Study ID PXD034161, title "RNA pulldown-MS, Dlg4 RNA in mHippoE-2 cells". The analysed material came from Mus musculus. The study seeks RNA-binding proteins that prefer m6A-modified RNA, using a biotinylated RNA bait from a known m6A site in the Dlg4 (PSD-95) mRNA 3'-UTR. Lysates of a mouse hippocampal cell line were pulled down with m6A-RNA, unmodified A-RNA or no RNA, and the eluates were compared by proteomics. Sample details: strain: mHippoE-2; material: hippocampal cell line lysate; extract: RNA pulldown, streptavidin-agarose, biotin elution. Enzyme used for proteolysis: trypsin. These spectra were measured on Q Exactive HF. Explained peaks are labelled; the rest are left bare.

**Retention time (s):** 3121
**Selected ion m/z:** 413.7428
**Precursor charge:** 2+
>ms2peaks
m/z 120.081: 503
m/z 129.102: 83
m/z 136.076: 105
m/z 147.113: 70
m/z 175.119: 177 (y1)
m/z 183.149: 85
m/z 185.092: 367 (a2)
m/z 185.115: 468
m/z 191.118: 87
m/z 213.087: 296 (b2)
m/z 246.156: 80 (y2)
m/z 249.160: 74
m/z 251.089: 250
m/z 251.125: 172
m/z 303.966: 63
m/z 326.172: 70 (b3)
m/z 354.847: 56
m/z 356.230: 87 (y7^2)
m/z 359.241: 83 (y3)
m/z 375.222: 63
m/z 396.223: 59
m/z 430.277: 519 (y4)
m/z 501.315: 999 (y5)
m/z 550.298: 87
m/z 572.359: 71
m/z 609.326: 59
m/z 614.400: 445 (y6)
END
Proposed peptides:
* DPLAALAR (prob. 99%)
Modified residues: none; Share of listed intensity explained: 57%; Bonds covered: 7 of 7; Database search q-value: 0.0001